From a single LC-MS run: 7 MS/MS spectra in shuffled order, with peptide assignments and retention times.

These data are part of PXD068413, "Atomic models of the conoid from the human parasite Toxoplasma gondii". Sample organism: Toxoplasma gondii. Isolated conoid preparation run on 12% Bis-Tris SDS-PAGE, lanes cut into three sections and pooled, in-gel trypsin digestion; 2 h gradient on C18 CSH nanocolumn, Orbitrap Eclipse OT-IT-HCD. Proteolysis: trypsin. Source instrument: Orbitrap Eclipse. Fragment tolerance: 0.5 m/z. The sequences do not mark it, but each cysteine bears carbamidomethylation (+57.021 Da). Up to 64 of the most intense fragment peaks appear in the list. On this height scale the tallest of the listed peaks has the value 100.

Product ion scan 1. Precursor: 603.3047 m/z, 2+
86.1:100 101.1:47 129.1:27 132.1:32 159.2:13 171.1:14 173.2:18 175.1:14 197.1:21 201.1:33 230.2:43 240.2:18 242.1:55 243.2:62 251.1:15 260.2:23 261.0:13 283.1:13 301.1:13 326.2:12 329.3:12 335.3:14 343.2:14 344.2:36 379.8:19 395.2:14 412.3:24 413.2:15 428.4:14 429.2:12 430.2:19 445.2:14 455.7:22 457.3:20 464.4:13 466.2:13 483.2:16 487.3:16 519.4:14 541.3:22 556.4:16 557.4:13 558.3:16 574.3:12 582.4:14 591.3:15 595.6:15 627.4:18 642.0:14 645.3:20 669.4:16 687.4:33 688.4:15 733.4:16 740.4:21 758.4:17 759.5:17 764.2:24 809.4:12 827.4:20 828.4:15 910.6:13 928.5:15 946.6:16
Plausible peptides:
1. LSGAQTEASTQI (confidence 0.99)
Peak assignments: 132.1 = y1 | 173.2 = a2 | 201.1 = b2 | 230.2 = a3 | 240.2 = b3-H2O | 242.1 = y2-H2O | 243.2 = y2-NH3 | 260.2 = y2 | 301.1 = a4 | 329.3 = b4 | 343.2 = y3-H2O | 344.2 = y3-NH3 | 457.3 = b5 | 519.4 = y5 | 541.3 = b6-NH3 | 558.3 = b6 | 669.4 = b7-H2O | 687.4 = b7 | 688.4 = b7 iso1 | 740.4 = b8-H2O | 758.4 = b8 | 827.4 = b9-H2O | 928.5 = b10-H2O | 946.6 = b10
Eluted at 34.9 min

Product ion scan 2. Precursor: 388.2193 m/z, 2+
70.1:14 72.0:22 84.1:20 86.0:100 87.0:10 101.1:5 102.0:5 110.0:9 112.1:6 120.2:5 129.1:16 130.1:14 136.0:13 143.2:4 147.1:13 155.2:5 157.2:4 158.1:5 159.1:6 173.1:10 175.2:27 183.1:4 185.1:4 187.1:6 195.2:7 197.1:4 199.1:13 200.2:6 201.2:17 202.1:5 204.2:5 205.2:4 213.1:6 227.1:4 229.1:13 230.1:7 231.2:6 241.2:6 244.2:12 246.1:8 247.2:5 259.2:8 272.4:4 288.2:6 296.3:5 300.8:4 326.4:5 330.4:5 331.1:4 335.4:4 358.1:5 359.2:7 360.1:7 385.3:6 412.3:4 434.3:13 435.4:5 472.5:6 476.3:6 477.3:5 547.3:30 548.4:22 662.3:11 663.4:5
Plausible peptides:
1. LDISTAR (confidence 0.95)
Peak assignments: 157.2 = y1-H2O | 158.1 = y1-NH3 | 175.2 = y1 | 201.2 = a2 | 229.1 = b2 | 246.1 = y2 | 434.3 = y4 | 435.4 = y4 iso1 | 547.3 = y5 | 662.3 = y6 | 663.4 = y6 iso1
Eluted at 20.8 min

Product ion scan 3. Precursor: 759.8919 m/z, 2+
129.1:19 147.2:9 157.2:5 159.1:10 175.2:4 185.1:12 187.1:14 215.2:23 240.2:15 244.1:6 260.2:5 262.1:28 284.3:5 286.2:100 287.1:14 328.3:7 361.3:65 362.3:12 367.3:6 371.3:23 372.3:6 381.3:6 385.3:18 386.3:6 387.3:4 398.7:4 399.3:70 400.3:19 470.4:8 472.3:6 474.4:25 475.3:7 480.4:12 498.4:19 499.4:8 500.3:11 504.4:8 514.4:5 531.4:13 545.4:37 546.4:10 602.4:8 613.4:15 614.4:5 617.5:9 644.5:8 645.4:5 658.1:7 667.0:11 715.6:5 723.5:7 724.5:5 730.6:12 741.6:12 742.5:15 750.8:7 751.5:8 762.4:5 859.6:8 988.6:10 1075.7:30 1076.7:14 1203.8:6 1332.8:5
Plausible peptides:
1. SVEKSEELLSNGAR (confidence 0.99)
Peak assignments: 157.2 = y1-H2O | 159.1 = a2 | 175.2 = y1 | 187.1 = b2 | 286.2 = y3-NH3 | 399.3 = y4-H2O | 504.4 = y5 | 514.4 = b5-NH3 | 531.4 = b5 | 602.4 = y11 2+ | 617.5 = y6 | 658.1 = y12-H2O 2+ | 667.0 = y12 2+ | 730.6 = y7 | 859.6 = y8 | 988.6 = y9 | 1075.7 = y10 | 1076.7 = y10 iso1 | 1203.8 = y11 | 1332.8 = y12
Eluted at 23.7 min

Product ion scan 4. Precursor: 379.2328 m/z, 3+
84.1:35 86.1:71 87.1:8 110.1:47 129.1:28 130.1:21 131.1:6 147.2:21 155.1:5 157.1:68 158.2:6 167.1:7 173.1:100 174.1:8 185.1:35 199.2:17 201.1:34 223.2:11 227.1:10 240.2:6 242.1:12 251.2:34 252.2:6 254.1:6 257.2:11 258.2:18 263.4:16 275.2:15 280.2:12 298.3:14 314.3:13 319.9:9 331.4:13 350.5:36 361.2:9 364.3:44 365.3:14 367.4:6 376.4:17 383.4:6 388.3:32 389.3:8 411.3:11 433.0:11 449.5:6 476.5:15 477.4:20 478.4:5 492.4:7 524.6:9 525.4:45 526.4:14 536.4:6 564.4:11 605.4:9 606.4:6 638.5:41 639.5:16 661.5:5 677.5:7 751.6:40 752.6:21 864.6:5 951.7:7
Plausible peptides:
1. SPSLLLHLQK (confidence 0.99)
Peak assignments: 86.1 = immonium L/I | 110.1 = immonium H | 147.2 = y1 | 157.1 = a2 | 167.1 = b2-H2O | 185.1 = b2 | 251.2 = y6 3+ | 254.1 = b3-H2O | 257.2 = y2-H2O | 258.2 = y2-NH3 | 263.4 = y4 2+ | 275.2 = y2 | 319.9 = y5 2+ | 350.5 = y9 3+ | 376.4 = y6 2+ | 388.3 = y3 | 389.3 = y3 iso1 | 433.0 = y7 2+ | 476.5 = y8 2+ | 525.4 = y4 | 526.4 = y4 iso1 | 638.5 = y5 | 639.5 = y5 iso1 | 751.6 = y6 | 752.6 = y6 iso1 | 864.6 = y7 | 951.7 = y8
Eluted at 44.1 min

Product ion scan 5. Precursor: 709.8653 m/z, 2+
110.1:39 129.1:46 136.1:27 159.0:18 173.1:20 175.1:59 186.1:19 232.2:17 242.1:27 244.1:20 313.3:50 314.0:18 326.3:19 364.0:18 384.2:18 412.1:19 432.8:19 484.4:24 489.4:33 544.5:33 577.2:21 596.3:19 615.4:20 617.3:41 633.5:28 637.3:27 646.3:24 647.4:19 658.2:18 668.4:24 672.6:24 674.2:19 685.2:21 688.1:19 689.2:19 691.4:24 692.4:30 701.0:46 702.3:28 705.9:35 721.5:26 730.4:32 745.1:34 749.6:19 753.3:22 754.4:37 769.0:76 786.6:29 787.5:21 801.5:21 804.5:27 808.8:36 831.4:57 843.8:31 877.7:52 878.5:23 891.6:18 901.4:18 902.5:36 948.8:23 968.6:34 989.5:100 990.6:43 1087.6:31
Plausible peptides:
1. ATSAVSATLQQGER (confidence 0.99)
Peak assignments: 173.1 = b2 | 175.1 = y1 | 232.2 = a3 | 242.1 = b3-H2O | 313.3 = b4-H2O | 412.1 = b5-H2O | 489.4 = y4 | 617.3 = y5 | 701.0 = p-H2O 2+ | 730.4 = y6 | 831.4 = y7 | 902.5 = y8 | 989.5 = y9 | 990.6 = y9 iso1
Eluted at 25.4 min

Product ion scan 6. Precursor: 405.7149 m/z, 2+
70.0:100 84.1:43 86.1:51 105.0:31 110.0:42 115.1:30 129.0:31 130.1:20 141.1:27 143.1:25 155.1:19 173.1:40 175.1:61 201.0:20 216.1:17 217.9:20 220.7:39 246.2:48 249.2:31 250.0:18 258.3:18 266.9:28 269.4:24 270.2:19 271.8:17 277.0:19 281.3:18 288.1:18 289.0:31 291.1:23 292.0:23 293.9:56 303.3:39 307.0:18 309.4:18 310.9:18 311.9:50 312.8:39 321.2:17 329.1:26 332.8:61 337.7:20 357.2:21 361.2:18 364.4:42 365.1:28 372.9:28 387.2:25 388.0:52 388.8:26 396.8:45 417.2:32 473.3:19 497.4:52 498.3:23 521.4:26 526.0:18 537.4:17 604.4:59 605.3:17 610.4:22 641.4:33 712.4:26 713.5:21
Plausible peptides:
1. EALGHQR (confidence 0.85)
2. something else (confidence 0.15)
Peak assignments: 86.1 = immonium L/I | 110.0 = immonium H | 173.1 = a2 | 175.1 = y1 | 201.0 = b2 | 249.2 = y4 2+ | 303.3 = y2 | 396.8 = p-H2O 2+ | 497.4 = y4 | 498.3 = y4 iso1 | 610.4 = y5
Eluted at 11.0 min

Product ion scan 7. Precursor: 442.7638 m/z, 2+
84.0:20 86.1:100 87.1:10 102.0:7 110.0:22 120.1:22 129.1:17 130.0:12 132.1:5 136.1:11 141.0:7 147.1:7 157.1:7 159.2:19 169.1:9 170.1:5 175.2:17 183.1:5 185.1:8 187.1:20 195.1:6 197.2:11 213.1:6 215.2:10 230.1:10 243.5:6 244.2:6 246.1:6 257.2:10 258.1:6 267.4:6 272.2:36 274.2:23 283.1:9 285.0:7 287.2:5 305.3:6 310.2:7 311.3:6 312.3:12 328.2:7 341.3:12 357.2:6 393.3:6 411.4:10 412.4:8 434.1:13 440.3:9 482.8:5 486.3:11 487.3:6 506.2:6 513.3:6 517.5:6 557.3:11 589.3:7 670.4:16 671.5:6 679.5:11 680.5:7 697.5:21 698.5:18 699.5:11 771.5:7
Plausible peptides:
1. LTLAPDVR (confidence 0.99)
Peak assignments: 157.1 = y1-H2O | 175.2 = y1 | 187.1 = a2 | 197.2 = b2-H2O | 215.2 = b2 | 257.2 = y2-NH3 | 274.2 = y2 | 310.2 = b3-H2O | 328.2 = b3 | 434.1 = p-H2O 2+ | 486.3 = y4 | 557.3 = y5 | 670.4 = y6 | 671.5 = y6 iso1 | 771.5 = y7
Eluted at 39.6 min